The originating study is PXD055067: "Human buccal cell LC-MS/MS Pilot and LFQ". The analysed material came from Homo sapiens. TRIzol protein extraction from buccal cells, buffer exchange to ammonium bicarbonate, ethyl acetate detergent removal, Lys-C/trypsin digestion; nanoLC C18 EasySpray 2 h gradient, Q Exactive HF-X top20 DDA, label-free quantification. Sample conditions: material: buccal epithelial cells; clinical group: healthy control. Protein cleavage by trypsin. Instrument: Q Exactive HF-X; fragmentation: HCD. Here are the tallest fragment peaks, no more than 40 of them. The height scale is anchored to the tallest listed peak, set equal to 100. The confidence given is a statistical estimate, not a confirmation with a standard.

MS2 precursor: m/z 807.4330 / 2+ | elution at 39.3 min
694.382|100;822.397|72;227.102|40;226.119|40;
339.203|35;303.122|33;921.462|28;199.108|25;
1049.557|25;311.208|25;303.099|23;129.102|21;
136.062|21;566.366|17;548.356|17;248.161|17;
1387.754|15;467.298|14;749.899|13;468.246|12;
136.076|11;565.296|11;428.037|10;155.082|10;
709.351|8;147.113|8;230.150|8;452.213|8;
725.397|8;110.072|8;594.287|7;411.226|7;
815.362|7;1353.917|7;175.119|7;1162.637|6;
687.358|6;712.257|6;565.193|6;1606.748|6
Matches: {"PEPGAIKVPEQGYTK": "99%"}
Mods: none
Calculated mass: 1612.8461 Da
Backbone bonds with an ion: 9 of 14
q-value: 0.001
Species: Homo sapiens
Cleavage: one end was not made by the enzyme
Order not fixed by the main ion series: P1-E2, P3-A5, P9-Q11
Peaks accounted for: 694.382 is y(13)++, 822.397 is y(7), 227.102 is b(2), 226.119 is internal PGA, 339.203 is internal PGAI, 921.462 is y(8), 199.108 is a(2), 1049.557 is y(9), 129.102 is y(1)-H2O, 566.366 is internal PGAIKV, 248.161 is y(2), 1387.754 is y(13), 467.298 is internal PGAIK, 749.899 is y(14)-H2O++, 468.246 is y(4), 136.076 is Imm-Y, 565.296 is b(6), 155.082 is internal PG, 147.113 is y(1), 230.150 is y(2)-H2O, 452.213 is b(5), 411.226 is y(3), 1162.637 is y(10)